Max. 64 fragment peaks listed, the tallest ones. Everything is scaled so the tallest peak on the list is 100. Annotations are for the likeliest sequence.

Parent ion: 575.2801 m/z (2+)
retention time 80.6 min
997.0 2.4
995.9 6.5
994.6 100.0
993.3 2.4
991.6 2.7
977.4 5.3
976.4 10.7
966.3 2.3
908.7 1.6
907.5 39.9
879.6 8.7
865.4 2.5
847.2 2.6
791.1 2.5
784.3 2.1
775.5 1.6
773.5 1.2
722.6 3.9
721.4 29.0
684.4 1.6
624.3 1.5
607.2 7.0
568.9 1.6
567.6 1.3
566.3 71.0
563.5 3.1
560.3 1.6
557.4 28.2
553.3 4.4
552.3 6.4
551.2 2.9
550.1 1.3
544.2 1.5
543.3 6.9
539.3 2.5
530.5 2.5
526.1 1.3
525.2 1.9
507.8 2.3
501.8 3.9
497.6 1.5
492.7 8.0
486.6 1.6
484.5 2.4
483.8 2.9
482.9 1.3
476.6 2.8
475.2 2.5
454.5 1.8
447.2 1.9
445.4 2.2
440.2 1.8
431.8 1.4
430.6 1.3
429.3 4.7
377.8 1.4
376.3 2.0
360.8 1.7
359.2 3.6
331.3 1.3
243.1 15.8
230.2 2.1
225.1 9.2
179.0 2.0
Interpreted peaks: 225.1 = y2-H2O+, 243.1 = y2+, 359.2 = b1+, 429.3 = y3+, 543.3 = y4+, 544.2 = y4+ isotope, 566.3 = precursor-H2O++, 607.2 = b3+, 721.4 = b4+, 879.6 = a5+, 907.5 = b5+, 908.7 = b5+ isotope, 976.4 = b6-H2O+, 977.4 = b6-H2O+ isotope, 994.6 = b6+
Sequence: [TMT6plex]-ETFNWSH [98%]
Modifications: a TMT 6/10/11-plex tag on the N-terminus
Mass error: +0.2 ppm
Matched intensity: 68%
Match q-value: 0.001
Protein match: 40S ribosomal protein S10 (PAPYR_6032, A0ABQ8UG20)
Location: 128-134
Residues the ladder does not order: T2-F3

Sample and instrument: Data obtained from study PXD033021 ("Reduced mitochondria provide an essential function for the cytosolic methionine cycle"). This one is from Paratrimastix pyriformis. Experimental condition: material: cells; tmt channels: differential centrifugation subcellular fractions (LOPIT). The digesting enzyme was trypsin. Instrument: Orbitrap Fusion; fragmentation: CID. Fragment m/z values are accurate only to about 0.5.